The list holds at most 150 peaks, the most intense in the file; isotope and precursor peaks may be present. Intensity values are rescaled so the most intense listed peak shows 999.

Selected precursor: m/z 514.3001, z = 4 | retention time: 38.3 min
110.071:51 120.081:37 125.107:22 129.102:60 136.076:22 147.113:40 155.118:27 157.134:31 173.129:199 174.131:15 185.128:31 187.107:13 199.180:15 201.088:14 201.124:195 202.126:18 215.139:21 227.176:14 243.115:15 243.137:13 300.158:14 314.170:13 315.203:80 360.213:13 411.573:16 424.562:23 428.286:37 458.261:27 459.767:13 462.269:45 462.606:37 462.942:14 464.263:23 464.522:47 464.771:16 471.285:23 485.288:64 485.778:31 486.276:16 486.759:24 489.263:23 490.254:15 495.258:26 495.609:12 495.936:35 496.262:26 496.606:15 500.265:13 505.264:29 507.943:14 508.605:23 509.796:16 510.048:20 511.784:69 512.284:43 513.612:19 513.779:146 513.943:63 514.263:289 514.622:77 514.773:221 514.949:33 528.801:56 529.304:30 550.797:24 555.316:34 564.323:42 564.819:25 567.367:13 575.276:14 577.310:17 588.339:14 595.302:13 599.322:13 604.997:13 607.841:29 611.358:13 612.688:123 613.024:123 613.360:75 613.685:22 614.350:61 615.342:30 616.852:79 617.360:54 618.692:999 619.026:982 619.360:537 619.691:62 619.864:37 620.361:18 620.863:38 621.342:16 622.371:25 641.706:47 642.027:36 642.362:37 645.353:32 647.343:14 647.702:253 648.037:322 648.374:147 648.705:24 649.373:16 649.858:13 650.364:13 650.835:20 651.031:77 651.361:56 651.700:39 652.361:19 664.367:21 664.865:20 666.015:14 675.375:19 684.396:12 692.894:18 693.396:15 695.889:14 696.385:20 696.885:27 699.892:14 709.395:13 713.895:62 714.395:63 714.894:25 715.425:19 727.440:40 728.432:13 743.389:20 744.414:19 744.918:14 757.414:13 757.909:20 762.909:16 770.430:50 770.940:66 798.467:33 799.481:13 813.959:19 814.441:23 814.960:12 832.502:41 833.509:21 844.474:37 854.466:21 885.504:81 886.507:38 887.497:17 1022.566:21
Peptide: LSPRLPSAPLHSALGELPAK
Confidence: 99%
Alternative assignments: n/a
Formula: C93H156N26O26; Calculated mass: 2053.1684 Da; Share of listed intensity explained: 56%; Bond coverage: 13 of 19; Residues whose order the peaks leave open: P3-L5, S7-A8, P9-L10, G15-E16, P18-A19
Peak labels: imm H (110.071), y1-H2O (129.102), y1 (147.113), internal-AL-CO (157.134), a2 (173.129), a2 isotope (174.131), internal-AL (185.128), b2 (201.124), b2 isotope (202.126), internal-LGE (300.158), y3 (315.203), y12+++ (411.573), y4 (428.286), y14+++ (464.263), y15+++ (496.606), precursor-H2O++++ (509.796), precursor-NH3++++ (510.048), y10++ (511.784), y10++ isotope (512.284), b5 (567.367), y12-H2O++ (607.841), y6 (614.350), y12++ (616.852), y18+++ (618.692), y18+++ isotope (619.026), internal-PLHSAL (619.360), internal-PLHSAL isotope (620.361), internal-PRLPSA (622.371), y19+++ (647.702), y19+++ isotope (648.037), y19+++ 2nd isotope (648.374), y19+++ 3rd isotope (648.705), y14++ (695.889), y14++ isotope (696.385), y14++ 2nd isotope (696.885), y7 (727.440), y15++ (744.414), y15++ isotope (744.918), y8 (798.467), b16++ (813.959), y9 (885.504), y9 isotope (886.507), y10 (1022.566)

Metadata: Experimental condition: run type: standard. The spectra were recorded with HCD fragmentation. Source: synthetic peptides.